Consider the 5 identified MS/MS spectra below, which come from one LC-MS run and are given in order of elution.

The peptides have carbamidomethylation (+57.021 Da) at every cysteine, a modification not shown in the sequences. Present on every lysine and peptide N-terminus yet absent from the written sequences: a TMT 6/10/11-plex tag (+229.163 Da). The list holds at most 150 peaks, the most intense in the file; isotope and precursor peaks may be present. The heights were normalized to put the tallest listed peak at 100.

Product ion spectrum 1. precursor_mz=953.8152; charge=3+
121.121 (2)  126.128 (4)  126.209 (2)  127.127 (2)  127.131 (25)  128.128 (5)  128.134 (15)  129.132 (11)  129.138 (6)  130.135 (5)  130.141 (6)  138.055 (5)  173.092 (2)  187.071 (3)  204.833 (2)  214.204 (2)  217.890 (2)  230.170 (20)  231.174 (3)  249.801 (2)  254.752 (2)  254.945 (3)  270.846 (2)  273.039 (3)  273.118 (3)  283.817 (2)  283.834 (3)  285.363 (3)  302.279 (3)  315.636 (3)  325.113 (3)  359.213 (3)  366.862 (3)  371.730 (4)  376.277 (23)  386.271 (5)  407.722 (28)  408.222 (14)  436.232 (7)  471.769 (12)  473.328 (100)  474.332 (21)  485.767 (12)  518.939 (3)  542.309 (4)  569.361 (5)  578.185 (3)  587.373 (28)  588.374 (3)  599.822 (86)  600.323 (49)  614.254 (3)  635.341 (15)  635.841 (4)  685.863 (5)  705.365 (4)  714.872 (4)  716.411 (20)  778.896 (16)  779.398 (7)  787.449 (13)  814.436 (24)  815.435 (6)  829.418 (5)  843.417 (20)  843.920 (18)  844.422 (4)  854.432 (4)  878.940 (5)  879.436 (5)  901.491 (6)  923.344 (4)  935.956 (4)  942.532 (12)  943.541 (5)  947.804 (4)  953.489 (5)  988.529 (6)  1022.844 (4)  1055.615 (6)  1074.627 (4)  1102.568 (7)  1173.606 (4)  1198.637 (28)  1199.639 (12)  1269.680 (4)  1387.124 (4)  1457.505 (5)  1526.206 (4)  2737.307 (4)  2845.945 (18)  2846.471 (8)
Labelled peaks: 126.128 -> reporter ion; 127.127 -> reporter ion; 127.131 -> reporter ion; 128.128 -> reporter ion; 128.134 -> reporter ion; 129.132 -> reporter ion; 129.138 -> reporter ion; 130.135 -> reporter ion; 130.141 -> reporter ion; 173.092 -> internal AT; 187.071 -> internal DA; 230.170 -> intact tag; 231.174 -> intact tag 13C; 273.118 -> internal ANS; 376.277 -> y1; 386.271 -> b1; 407.722 -> b6 2+; 408.222 -> b6 2+ 13C; 436.232 -> b7 2+; 473.328 -> y2; 474.332 -> y2 13C; 485.767 -> b8 2+; 542.309 -> b9 2+; 569.361 -> y3-H2O; 587.373 -> y3; 588.374 -> y3 13C; 599.822 -> b10 2+; 600.323 -> b10 2+ 13C; 635.341 -> b11 2+; 635.841 -> b11 2+ 13C; 685.863 -> b12 2+; 705.365 -> b13-H2O 2+; 716.411 -> y4; 778.896 -> b14 2+; 779.398 -> b14 2+ 13C; 787.449 -> y5; 814.436 -> b6; 815.435 -> b6 13C; 843.417 -> b15 2+; 843.920 -> b15 2+ 13C; 844.422 -> b15 2+ 13C2; 854.432 -> b7-NH3; 878.940 -> b16 2+; 879.436 -> b16 2+ 13C; 901.491 -> y6; 935.956 -> b17 2+; 947.804 -> parent-NH3 3+; 988.529 -> y7; 1102.568 -> y8; 1173.606 -> y9; 1198.637 -> b10; 1199.639 -> b10 13C; 1269.680 -> b11
ID: RAQGGDGVLDATGEEANSNAENPK via the M+1 peak [firm]
Modifications: only the fixed ones

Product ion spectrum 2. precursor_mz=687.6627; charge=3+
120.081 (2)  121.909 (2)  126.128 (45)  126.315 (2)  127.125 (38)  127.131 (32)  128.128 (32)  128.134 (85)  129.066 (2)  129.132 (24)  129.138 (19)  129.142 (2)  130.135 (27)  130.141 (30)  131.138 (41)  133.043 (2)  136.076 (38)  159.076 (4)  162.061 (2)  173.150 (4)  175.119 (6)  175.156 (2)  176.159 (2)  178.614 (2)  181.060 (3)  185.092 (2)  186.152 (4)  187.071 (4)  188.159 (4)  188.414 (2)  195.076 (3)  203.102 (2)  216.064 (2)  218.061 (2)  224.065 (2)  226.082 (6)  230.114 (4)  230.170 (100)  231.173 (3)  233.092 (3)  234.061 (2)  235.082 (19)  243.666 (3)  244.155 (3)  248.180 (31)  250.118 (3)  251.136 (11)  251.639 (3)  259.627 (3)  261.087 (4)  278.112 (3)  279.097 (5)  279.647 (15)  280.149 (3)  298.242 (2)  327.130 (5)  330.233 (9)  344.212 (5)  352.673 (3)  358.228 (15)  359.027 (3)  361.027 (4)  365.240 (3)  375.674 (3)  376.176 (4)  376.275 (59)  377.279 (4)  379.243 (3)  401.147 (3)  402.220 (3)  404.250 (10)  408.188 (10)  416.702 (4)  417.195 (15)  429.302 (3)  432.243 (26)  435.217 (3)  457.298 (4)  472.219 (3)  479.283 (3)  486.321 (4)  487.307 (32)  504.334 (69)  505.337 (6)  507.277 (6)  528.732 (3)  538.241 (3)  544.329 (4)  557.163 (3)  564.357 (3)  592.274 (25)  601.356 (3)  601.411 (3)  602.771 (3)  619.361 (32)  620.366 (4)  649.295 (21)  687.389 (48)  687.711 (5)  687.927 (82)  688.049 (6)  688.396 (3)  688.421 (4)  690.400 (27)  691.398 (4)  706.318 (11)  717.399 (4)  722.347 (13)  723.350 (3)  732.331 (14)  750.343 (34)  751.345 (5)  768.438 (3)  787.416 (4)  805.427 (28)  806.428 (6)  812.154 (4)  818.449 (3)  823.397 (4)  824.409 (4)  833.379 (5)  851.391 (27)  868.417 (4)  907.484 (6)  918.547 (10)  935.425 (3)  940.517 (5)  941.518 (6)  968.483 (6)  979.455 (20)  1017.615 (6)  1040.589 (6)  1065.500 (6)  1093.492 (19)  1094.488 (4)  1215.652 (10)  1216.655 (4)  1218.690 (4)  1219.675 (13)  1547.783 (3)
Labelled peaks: 126.128 -> reporter ion; 127.125 -> reporter ion; 127.131 -> reporter ion; 128.128 -> reporter ion; 128.134 -> reporter ion; 129.132 -> reporter ion; 129.138 -> reporter ion; 129.142 -> reporter ion; 130.135 -> reporter ion; 130.141 -> reporter ion; 131.138 -> reporter ion; 133.043 -> imm. C(cam); 136.076 -> imm. Y; 159.076 -> internal GT; 185.092 -> internal TT-H2O; 187.071 -> internal DA; 203.102 -> internal TT; 218.061 -> internal CG; 230.114 -> internal TQ; 230.170 -> intact tag; 231.173 -> intact tag 13C; 244.155 -> y2-NH3 2+; 250.118 -> internal NY-CO; 278.112 -> internal NY; 279.097 -> internal YD; 376.275 -> y1; 377.279 -> y1 13C; 404.250 -> a1; 432.243 -> b1; 486.321 -> y2-H2O; 487.307 -> y2-NH3; 504.334 -> y2; 505.337 -> y2 13C; 592.274 -> b2; 601.356 -> y3-H2O; 619.361 -> y3; 620.366 -> y3 13C; 649.295 -> b3; 690.400 -> y4; 691.398 -> y4 13C; 722.347 -> a4; 723.350 -> a4 13C; 732.331 -> b4-H2O; 750.343 -> b4; 751.345 -> b4 13C; 787.416 -> y5-H2O; 805.427 -> y5; 806.428 -> y5 13C; 823.397 -> a5; 833.379 -> b5-H2O; 851.391 -> b5; 968.483 -> y6; 979.455 -> b6; 1065.500 -> y7-NH3; 1093.492 -> b7; 1094.488 -> b7 13C
ID: W[Oxidation]CGTTQNYDADQK [good]
Modifications: oxidation on W1

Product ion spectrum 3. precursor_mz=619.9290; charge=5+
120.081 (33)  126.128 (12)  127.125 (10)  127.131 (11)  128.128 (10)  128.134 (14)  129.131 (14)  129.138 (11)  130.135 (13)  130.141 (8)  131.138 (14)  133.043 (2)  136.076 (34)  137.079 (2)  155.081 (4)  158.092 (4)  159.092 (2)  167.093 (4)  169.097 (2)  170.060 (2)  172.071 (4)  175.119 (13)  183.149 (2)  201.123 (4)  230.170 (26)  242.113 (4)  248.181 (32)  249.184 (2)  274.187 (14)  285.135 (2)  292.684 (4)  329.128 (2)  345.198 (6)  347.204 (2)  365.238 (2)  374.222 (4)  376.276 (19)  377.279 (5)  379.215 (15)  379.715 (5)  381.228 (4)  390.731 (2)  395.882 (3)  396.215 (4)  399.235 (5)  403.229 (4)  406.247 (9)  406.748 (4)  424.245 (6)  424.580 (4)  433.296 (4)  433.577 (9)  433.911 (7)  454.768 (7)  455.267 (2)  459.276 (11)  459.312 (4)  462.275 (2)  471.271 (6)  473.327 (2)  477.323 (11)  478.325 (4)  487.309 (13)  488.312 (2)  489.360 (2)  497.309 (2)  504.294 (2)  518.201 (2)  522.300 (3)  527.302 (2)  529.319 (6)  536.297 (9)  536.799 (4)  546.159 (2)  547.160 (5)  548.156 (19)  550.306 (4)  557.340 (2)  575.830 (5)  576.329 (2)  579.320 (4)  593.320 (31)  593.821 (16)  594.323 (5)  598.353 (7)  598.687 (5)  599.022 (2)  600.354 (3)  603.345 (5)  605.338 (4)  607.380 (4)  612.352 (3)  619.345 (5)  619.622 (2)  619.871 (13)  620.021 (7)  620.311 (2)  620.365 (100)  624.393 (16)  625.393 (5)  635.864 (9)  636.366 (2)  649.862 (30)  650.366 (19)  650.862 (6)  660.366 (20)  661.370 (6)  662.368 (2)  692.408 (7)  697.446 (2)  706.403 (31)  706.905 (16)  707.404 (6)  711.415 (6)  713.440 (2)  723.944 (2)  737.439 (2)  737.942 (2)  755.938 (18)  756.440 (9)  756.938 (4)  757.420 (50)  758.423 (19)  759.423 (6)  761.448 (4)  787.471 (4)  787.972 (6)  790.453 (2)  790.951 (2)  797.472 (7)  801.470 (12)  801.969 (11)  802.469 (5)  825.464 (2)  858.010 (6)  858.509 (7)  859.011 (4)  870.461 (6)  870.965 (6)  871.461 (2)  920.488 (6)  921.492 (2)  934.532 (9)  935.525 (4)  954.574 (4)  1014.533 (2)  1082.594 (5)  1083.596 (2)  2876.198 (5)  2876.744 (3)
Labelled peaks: 120.081 -> imm. F; 126.128 -> reporter ion; 127.125 -> reporter ion; 127.131 -> reporter ion; 128.128 -> reporter ion; 128.134 -> reporter ion; 129.131 -> reporter ion; 129.138 -> reporter ion; 130.135 -> reporter ion; 130.141 -> reporter ion; 131.138 -> reporter ion; 133.043 -> imm. C(cam); 136.076 -> imm. Y; 137.079 -> imm. Y 13C; 155.081 -> internal PG; 158.092 -> y1-NH3; 172.071 -> internal NG; 175.119 -> y1; 201.123 -> internal SI; 230.170 -> intact tag; 242.113 -> internal PGS; 274.187 -> y2; 379.215 -> y7 2+; 379.715 -> y7 2+ 13C; 395.882 -> b8 3+; 396.215 -> b8 3+ 13C; 403.229 -> y3; 433.577 -> b9 3+; 433.911 -> b9 3+ 13C; 459.276 -> b2; 471.271 -> b10 3+; 504.294 -> b11 3+; 536.297 -> b7 2+; 536.799 -> b7 2+ 13C; 593.320 -> b8 2+; 593.821 -> b8 2+ 13C; 594.323 -> b8 2+ 13C2; 603.345 -> y5; 649.862 -> b9 2+; 650.366 -> b9 2+ 13C; 650.862 -> b9 2+ 13C2; 660.366 -> y6; 661.370 -> y6 13C; 662.368 -> y6 13C2; 706.403 -> b10 2+; 706.905 -> b10 2+ 13C; 707.404 -> b10 2+ 13C2; 755.938 -> b11 2+; 756.440 -> b11 2+ 13C; 756.938 -> b11 2+ 13C2; 757.420 -> y7; 758.423 -> y7 13C; 759.423 -> y7 13C2; 797.472 -> b5; 870.461 -> b13-H2O 2+; 870.965 -> b13-H2O 2+ 13C; 871.461 -> b13-H2O 2+ 13C2; 920.488 -> y8; 921.492 -> y8 13C; 934.532 -> b6; 1014.533 -> b16 2+
ID: TQPLQHHNLLVCSVNGFYPGSIEVR via the M+1 peak [firm]
Modifications: only the fixed ones

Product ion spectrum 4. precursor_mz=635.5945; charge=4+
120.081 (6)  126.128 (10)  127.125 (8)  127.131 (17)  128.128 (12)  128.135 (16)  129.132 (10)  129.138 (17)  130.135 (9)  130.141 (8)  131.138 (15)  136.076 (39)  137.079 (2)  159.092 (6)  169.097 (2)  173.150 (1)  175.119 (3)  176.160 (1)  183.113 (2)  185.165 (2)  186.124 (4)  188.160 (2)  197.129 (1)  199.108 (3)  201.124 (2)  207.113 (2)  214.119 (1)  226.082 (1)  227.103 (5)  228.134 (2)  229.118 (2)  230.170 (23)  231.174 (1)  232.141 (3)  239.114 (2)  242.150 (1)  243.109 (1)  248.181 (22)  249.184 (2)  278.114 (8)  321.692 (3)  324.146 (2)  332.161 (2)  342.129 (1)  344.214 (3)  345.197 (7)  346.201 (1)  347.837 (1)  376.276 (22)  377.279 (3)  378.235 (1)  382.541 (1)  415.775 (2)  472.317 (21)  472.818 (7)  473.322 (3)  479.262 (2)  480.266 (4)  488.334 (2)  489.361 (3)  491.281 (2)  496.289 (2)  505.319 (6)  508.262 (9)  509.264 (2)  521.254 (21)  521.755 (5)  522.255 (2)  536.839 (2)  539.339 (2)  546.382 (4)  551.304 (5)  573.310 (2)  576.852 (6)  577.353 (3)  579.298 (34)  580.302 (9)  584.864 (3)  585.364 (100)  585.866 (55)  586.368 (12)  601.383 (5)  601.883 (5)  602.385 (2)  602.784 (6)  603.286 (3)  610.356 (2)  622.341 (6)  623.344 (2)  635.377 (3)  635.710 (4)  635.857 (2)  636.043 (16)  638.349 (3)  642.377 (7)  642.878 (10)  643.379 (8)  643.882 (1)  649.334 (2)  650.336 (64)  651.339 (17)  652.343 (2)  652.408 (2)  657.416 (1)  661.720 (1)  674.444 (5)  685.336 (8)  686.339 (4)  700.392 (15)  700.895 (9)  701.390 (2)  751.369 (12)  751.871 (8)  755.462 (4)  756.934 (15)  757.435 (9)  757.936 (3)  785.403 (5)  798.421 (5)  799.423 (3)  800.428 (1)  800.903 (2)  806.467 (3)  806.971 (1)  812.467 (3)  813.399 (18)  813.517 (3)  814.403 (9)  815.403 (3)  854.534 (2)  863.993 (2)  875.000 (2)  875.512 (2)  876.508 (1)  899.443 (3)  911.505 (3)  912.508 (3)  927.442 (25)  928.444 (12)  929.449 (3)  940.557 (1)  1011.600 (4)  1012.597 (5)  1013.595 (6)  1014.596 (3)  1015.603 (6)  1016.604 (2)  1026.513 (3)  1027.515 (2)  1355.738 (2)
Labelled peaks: 126.128 -> reporter ion; 127.125 -> reporter ion; 127.131 -> reporter ion; 128.128 -> reporter ion; 128.135 -> reporter ion; 129.132 -> reporter ion; 129.138 -> reporter ion; 130.135 -> reporter ion; 130.141 -> reporter ion; 131.138 -> reporter ion; 136.076 -> imm. Y; 137.079 -> imm. Y 13C; 186.124 -> internal NV-CO; 199.108 -> internal PE-CO; 201.124 -> internal LD-CO; 214.119 -> internal NV; 227.103 -> internal PE; 229.118 -> internal LD; 230.170 -> intact tag; 231.174 -> intact tag 13C; 278.114 -> internal YN; 342.129 -> internal DPE; 345.197 -> b1; 346.201 -> b1 13C; 376.276 -> y1; 377.279 -> y1 13C; 415.775 -> y5 2+; 472.317 -> y6 2+; 472.818 -> y6 2+ 13C; 473.322 -> y6 2+ 13C2; 480.266 -> a2; 489.361 -> y2; 496.289 -> internal PELR; 508.262 -> b2; 509.264 -> b2 13C; 536.839 -> y7 2+; 546.382 -> y3; 551.304 -> a3; 576.852 -> y8-NH3 2+; 577.353 -> y8-NH3 2+ 13C; 579.298 -> b3; 580.302 -> b3 13C; 585.364 -> y8 2+; 585.866 -> y8 2+ 13C; 586.368 -> y8 2+ 13C2; 622.341 -> a4; 623.344 -> a4 13C; 642.878 -> y9 2+; 643.379 -> y9 2+ 13C; 643.882 -> y9 2+ 13C2; 650.336 -> b4; 651.339 -> b4 13C; 652.343 -> b4 13C2; 657.416 -> y4-NH3; 674.444 -> y4; 700.392 -> y10 2+; 700.895 -> y10 2+ 13C; 701.390 -> y10 2+ 13C2; 756.934 -> y11 2+; 757.435 -> y11 2+ 13C; 757.936 -> y11 2+ 13C2; 785.403 -> a5; 806.467 -> y12 2+; 806.971 -> y12 2+ 13C; 813.399 -> b5; 813.517 -> y5-NH3; 814.403 -> b5 13C; 815.403 -> b5 13C2; 899.443 -> a6; 927.442 -> b6; 928.444 -> b6 13C; 929.449 -> b6 13C2; 1026.513 -> b7; 1027.515 -> b7 13C
ID: DYAAYNVLDDPELRQGIK via the M+1 peak [firm]
Modifications: only the fixed ones

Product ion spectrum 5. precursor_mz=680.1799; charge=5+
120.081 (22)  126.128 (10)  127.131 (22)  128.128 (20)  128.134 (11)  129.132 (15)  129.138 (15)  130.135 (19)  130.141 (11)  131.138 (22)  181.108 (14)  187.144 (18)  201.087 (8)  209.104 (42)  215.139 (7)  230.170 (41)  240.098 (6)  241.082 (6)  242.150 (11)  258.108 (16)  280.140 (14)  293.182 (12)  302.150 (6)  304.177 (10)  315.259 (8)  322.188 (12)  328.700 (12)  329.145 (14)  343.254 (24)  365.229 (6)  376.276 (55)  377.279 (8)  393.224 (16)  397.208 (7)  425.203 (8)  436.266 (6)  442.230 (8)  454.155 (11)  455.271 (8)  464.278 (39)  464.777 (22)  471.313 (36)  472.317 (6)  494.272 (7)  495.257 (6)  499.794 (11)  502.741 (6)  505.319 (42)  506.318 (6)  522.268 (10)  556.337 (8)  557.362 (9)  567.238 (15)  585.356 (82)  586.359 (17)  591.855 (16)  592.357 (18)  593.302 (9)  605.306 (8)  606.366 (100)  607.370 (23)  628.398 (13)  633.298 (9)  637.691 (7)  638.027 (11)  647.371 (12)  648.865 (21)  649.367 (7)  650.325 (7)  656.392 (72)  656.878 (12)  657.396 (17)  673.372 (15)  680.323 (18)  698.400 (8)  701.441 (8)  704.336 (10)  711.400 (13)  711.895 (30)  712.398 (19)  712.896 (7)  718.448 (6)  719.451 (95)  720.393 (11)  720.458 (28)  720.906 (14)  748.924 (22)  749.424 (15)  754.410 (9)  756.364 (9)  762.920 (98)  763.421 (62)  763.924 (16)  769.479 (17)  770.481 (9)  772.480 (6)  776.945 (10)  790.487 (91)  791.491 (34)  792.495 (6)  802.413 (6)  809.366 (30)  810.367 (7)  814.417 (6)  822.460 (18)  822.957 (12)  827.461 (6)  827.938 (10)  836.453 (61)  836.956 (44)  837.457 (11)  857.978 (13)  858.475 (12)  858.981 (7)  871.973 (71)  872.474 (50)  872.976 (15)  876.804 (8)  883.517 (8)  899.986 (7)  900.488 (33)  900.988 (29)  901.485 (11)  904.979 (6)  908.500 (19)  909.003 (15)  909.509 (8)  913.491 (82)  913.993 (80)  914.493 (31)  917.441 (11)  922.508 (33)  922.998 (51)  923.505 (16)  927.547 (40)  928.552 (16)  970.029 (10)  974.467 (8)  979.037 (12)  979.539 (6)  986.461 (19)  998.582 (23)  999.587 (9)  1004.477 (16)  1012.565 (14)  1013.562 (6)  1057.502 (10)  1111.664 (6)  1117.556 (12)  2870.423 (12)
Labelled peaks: 120.081 -> imm. F; 126.128 -> reporter ion; 127.131 -> reporter ion; 128.128 -> reporter ion; 128.134 -> reporter ion; 129.132 -> reporter ion; 129.138 -> reporter ion; 130.135 -> reporter ion; 130.141 -> reporter ion; 131.138 -> reporter ion; 181.108 -> internal AH-CO; 187.144 -> internal TL-CO; 201.087 -> internal EA; 209.104 -> internal AH; 215.139 -> internal TL; 230.170 -> intact tag; 240.098 -> internal EQ-H2O; 242.150 -> internal LQ; 258.108 -> internal EQ; 280.140 -> internal AHA; 315.259 -> a1; 322.188 -> internal LAH; 329.145 -> internal QEA; 343.254 -> b1; 376.276 -> y1; 377.279 -> y1 13C; 393.224 -> internal ALAH; 442.230 -> internal LQEA; 455.271 -> y6-H2O 2+; 464.278 -> y6 2+; 464.777 -> y6 2+ 13C; 471.313 -> b2; 472.317 -> b2 13C; 499.794 -> y7 2+; 505.319 -> y2; 506.318 -> y2 13C; 556.337 -> y8 2+; 557.362 -> a3; 585.356 -> b3; 586.359 -> b3 13C; 591.855 -> y9 2+; 592.357 -> y9 2+ 13C; 606.366 -> y3; 607.370 -> y3 13C; 628.398 -> a4; 647.371 -> y10-H2O 2+; 648.865 -> b9 2+; 649.367 -> b9 2+ 13C; 656.392 -> b4; 657.396 -> b4 13C; 698.400 -> b10 2+; 701.441 -> y4-H2O; 711.400 -> y11-H2O 2+; 711.895 -> y11-NH3 2+; 712.398 -> y11-NH3 2+ 13C; 712.896 -> y11-NH3 2+ 13C2; 719.451 -> y4; 720.458 -> y4 13C; 754.410 -> b11-NH3 2+; 762.920 -> b11 2+; 763.421 -> b11 2+ 13C; 763.924 -> b11 2+ 13C2; 769.479 -> b5; 770.481 -> b5 13C; 772.480 -> y5-H2O; 776.945 -> y12 2+; 790.487 -> y5; 791.491 -> y5 13C; 792.495 -> y5 13C2; 827.938 -> b12-NH3 2+; 836.453 -> b12 2+; 836.956 -> b12 2+ 13C; 837.457 -> b12 2+ 13C2; 871.973 -> b13 2+; 872.474 -> b13 2+ 13C; 872.976 -> b13 2+ 13C2; 883.517 -> b6; 913.491 -> b14-H2O 2+; 913.993 -> b14-H2O 2+ 13C; 914.493 -> b14-H2O 2+ 13C2; 927.547 -> y6; 928.552 -> y6 13C; 970.029 -> b15-H2O 2+; 979.037 -> b15 2+; 979.539 -> b15 2+ 13C; 998.582 -> y7; 999.587 -> y7 13C; 1012.565 -> b7; 1013.562 -> b7 13C; 1111.664 -> y8
ID: LQNALNEQRVEFATLQEALAHALTEK via the M+1 peak [firm]
Modifications: only the fixed ones

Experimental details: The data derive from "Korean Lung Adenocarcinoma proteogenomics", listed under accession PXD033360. The sample comes from Homo sapiens. The sample: material: lung tissue; clinical group: never-smoker lung adenocarcinoma without EGFR or ALK alteration; extract: tryptic peptides, high-pH reversed-phase fraction, global proteome; fraction: 9. Digestion was done with trypsin. Instrument and fragmentation method: Q Exactive, HCD.